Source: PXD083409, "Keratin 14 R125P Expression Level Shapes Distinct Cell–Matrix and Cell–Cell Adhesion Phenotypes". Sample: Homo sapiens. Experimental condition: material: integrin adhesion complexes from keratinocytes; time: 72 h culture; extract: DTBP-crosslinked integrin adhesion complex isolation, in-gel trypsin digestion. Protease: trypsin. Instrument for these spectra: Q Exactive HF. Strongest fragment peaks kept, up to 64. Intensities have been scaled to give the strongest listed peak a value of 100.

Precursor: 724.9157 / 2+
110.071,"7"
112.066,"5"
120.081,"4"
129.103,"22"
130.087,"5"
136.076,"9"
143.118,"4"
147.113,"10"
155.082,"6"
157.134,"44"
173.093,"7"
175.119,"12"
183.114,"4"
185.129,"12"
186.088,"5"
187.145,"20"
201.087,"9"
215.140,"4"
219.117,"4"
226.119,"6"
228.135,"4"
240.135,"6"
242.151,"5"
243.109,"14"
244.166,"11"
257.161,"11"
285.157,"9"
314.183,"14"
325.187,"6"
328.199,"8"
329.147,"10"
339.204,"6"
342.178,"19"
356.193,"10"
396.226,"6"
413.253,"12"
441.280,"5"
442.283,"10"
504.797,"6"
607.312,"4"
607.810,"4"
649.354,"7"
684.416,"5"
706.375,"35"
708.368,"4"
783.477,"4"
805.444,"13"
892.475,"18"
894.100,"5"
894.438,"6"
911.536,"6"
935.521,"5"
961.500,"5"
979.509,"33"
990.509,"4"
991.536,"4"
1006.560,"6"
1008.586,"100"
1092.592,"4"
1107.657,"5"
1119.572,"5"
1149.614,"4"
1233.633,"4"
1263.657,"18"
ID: GVGGAVPGAVLEPVAR
Confidence in the match: fairly high, 90%
Modifications: none; Elemental formula: C64H109N19O19; Explained intensity: 35%; Bond coverage: 7 of 15; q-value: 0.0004; From protein: Plakophilin-3 (PKP3, Q9Y446); Residues: 262-277; Neutral mass: 1447.817 Da
Matched peaks:
- a2+, 129.103
- y1+, 175.119
- int GGA, 186.088
- int PGA, 226.119
- int GAV, 228.135
- int VGGA, 285.157
- a5+, 314.183
- int GAVP, 325.187
- y3-NH3+, 328.199
- b5+, 342.178
- y4+, 442.283
- y10++, 504.797
- y6+, 684.416
- y7+, 783.477
- y9+, 911.536
- y10+, 1008.586
- y11+, 1107.657